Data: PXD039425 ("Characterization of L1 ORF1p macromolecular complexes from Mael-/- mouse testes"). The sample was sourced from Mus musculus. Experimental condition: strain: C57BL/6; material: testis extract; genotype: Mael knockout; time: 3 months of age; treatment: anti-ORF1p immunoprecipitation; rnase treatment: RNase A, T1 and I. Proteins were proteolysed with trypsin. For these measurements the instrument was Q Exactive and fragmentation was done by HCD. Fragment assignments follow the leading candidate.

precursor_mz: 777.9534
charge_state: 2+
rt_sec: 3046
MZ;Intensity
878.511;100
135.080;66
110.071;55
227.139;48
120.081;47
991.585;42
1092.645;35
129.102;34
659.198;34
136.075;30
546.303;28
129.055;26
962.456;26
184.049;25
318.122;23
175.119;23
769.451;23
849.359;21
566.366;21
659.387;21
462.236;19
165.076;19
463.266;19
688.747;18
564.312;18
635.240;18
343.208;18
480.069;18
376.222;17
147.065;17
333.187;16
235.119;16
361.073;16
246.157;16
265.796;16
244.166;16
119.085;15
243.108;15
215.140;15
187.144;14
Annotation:
m/z 175.119: y1
m/z 246.157: y2
m/z 343.208: y3
m/z 878.511: y8
m/z 991.585: y9
m/z 1092.645: y10
m/z 227.139: b2
m/z 463.266: b4
m/z 564.312: b5
m/z 546.303: b5-H2O
m/z 659.387: b6-H2O
m/z 187.144: TL-CO internal
m/z 215.140: TL internal
m/z 110.071: imm. H
Top hit: (+42.01)-AIVHTLPVPLEPAR, 99%
Modified residues: acetylation on the N-terminus
Molecular formula: C72H119N19O19
Monoisotopic mass: 1553.8930 Da
Precursor error: -0.5 ppm
Matched intensity: 42%
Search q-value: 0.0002
Source protein: Leucine zipper putative tumor suppressor 2 (Lzts2, Q91YU6)
Protein positions: 2-15
Species: Mus musculus
Observed mass: 1553.892 Da
Order taken from the database: A1-I2, V3-H4, P7-E11